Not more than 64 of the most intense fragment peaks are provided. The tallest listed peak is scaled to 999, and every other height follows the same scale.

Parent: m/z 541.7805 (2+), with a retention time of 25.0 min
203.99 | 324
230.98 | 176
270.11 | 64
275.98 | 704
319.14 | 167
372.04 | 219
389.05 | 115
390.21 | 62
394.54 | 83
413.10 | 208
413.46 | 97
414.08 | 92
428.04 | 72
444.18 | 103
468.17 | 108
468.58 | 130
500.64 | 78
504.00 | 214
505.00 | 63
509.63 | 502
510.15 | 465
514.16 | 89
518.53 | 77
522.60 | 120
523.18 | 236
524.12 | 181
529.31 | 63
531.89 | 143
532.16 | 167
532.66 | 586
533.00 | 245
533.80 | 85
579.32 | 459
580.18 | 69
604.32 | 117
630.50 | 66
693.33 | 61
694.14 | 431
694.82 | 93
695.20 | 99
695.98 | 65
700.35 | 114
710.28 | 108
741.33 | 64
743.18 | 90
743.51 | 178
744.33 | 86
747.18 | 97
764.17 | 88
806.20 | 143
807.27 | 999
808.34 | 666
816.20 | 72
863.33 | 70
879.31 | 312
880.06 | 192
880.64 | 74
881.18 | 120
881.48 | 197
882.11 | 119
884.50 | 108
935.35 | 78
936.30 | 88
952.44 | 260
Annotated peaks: 203.99 = y2+, 319.14 = y3+, 579.32 = y5+, 694.14 = y6+, 807.27 = y7+, 935.35 = y8+, 468.17 = y8++, 275.98 = b2+, 389.05 = b3+, 504.00 = b4+, 764.17 = b6+, 879.31 = b7+, 936.30 = b8+, 372.04 = b3-NH3+, 747.18 = b6-NH3+, 532.66 = parent-H2O++, 505.00 = b4+ isotope, 580.18 = y5+ isotope, 808.34 = y7+ isotope
Match: FKIDLM[Oxidation]N[Deamidated]GK (0.99)
Molecular formula: C48H79N11O15S
Calculated mass: 1081.5478 Da
Error: -1.2 ppm
Intensity explained: 49%
Backbone bonds with an ion: 7 of 8
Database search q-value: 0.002
Protein match: Galectin (A0AAU7BBE0)
Neutral mass: 1081.546 Da
Residues the ladder does not order: L5-M6

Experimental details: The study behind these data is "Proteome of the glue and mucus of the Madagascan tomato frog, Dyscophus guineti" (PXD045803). Organism of origin: Dyscophus guineti. The study asks which proteins give the defensive skin glue of the tomato frog Dyscophus guineti its adhesive properties. Glue (dorsal skin adhesive secretion) and mucus (limb skin secretion) from three adult frogs were compared by label-free shotgun proteomics, searched against a dorsal skin transcriptome. Sample details: time: adult. The digestion used trypsin. The measurements were made on Q Exactive. Fragment masses are of low resolution, good to about 0.5 m/z.